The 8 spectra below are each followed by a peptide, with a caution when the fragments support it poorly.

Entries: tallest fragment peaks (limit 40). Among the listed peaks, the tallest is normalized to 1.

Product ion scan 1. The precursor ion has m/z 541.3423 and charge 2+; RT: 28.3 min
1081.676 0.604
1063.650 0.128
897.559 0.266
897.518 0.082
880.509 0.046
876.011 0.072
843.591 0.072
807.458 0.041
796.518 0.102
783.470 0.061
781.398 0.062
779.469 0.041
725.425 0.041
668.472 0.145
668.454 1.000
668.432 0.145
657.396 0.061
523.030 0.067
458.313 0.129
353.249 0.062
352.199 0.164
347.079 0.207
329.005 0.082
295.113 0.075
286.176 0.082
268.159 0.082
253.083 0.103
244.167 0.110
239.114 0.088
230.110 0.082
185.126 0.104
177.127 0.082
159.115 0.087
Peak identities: b2 = 185.13, b3 = 286.18, y4 = 458.31, y6 = 668.45, y7-NH3 = 779.47, y7 = 796.52, y8-NH3 = 880.51, y8 = 897.56, p = 1081.68
Putative peptide: ALTQPLGLLR - 0.90
Modified residues: none
Protein match: Myeloid-associated differentiation marker (Myadm, O35682)

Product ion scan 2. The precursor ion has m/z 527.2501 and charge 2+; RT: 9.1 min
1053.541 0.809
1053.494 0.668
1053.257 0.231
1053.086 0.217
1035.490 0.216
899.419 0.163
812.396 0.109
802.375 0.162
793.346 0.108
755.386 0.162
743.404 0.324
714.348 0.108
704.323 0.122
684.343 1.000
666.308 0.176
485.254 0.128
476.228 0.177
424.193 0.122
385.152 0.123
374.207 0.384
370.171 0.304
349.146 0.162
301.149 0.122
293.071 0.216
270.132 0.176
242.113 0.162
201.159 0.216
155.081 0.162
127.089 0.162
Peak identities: a2 = 127.09, b2 = 155.08, b3 = 242.11, y3-NH3 = 301.15, b5 = 370.17, b10 = 793.35, y9 = 812.40, y10 = 899.42, p = 1053.49
Putative peptide: GPSGAPGPDGNK - 0.90
Modified residues: none
Protein match: Collagen alpha-2(I) chain (Col1a2, Q01149)

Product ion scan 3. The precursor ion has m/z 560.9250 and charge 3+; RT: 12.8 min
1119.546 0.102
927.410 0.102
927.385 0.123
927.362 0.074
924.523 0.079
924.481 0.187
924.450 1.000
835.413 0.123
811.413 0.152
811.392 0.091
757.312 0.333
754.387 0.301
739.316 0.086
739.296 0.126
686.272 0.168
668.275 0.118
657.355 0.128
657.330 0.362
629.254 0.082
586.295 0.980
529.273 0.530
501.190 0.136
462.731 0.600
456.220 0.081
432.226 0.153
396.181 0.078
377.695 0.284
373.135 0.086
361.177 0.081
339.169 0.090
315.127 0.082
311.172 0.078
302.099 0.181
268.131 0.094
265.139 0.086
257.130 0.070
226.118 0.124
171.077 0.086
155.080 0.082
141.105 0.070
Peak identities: int GP = 155.08, int AGP = 226.12, y5++ = 265.14, b3 = 302.10, int PGPS = 339.17, y3 = 361.18, y4 = 432.23, y10++ = 462.73, y5 = 529.27, y6 = 586.30, y10 = 924.45
Putative peptide: DGETGAAGPPGPSGPAGER selected as M+1 - 0.90
Modified residues: none

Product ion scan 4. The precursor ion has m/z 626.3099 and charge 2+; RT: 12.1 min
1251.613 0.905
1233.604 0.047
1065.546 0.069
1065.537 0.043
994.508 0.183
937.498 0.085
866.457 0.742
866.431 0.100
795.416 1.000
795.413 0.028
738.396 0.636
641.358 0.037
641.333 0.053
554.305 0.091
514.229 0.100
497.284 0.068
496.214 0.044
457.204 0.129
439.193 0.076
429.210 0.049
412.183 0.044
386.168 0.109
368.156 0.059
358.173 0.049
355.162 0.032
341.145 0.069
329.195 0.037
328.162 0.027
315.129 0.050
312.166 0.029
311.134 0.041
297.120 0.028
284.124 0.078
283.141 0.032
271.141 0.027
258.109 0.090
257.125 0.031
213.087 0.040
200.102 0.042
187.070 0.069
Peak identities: b2 = 187.07, int AGA = 200.10, int GAAG = 257.13, b3 = 258.11, int AGAA = 271.14, int GPAG = 283.14, b4-H2O = 297.12, y3-NH3 = 312.17, b4 = 315.13, y3 = 329.20, a5 = 358.17, b5-H2O = 368.16, b5 = 386.17, a6 = 429.21, b6-H2O = 439.19, b6 = 457.20, b7-H2O = 496.21, y5 = 497.28, b7 = 514.23, y6 = 554.31, y7 = 641.33, y8 = 738.40, y9 = 795.41, y10 = 866.46, y11 = 937.50, y12 = 994.51, y13 = 1065.55, p = 1251.61
Putative peptide: GEAGAAGPSGPAGPR - 0.99
Modified residues: none
Protein match: Collagen alpha-2(I) chain (Col1a2, Q01149)

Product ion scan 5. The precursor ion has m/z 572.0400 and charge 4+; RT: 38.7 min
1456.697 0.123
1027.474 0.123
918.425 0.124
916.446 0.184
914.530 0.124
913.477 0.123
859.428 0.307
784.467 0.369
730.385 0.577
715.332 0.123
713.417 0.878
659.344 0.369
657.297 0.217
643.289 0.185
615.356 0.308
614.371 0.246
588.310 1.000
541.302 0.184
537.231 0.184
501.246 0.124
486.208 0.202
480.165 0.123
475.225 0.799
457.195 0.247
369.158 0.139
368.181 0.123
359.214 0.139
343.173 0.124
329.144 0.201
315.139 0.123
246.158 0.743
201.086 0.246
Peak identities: int EA = 201.09, y2 = 246.16, int AEQ = 329.14, y3-H2O = 343.17, y4 = 475.23, y5 = 588.31, y6 = 659.34, b7 = 713.42, y7 = 730.39, b8 = 784.47, y8 = 859.43, y9 = 916.45, y10-NH3 = 1027.47
Putative peptide: TKLEAAVAEAEQQGEAALNDAR - 0.90
Modified residues: none

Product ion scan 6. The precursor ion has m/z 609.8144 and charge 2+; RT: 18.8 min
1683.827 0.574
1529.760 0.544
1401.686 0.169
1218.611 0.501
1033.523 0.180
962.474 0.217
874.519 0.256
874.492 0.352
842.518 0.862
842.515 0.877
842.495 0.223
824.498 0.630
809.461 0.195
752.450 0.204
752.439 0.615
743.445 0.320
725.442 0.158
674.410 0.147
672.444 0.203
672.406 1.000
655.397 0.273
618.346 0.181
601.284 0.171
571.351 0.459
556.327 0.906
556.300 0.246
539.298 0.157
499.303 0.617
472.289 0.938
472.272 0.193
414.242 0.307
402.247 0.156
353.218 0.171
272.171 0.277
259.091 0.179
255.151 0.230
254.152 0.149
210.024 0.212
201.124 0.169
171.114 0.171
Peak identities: no assignments
Putative peptide: no peptide assigned

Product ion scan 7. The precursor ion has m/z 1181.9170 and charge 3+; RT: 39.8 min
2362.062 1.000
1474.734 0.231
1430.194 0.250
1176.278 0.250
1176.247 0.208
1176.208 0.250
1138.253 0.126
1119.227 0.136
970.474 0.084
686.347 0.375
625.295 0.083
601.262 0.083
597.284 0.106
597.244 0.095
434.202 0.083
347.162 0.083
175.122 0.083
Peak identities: no assignments
Putative peptide: unknown

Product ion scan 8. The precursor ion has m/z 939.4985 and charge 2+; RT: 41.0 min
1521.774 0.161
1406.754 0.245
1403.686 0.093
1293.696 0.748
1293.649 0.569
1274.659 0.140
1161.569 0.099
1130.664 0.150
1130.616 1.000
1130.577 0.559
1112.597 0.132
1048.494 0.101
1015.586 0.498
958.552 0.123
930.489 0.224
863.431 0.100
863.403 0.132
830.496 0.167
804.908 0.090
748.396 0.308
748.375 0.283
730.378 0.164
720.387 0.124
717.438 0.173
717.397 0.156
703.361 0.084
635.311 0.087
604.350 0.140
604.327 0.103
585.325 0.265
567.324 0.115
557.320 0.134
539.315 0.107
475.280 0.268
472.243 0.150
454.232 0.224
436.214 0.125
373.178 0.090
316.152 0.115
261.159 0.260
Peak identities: no assignments
Putative peptide: not identified

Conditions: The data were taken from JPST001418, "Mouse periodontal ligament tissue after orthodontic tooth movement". organism=Mus musculus. The sample was digested using trypsin. The spectra were recorded on TripleTOF 5600.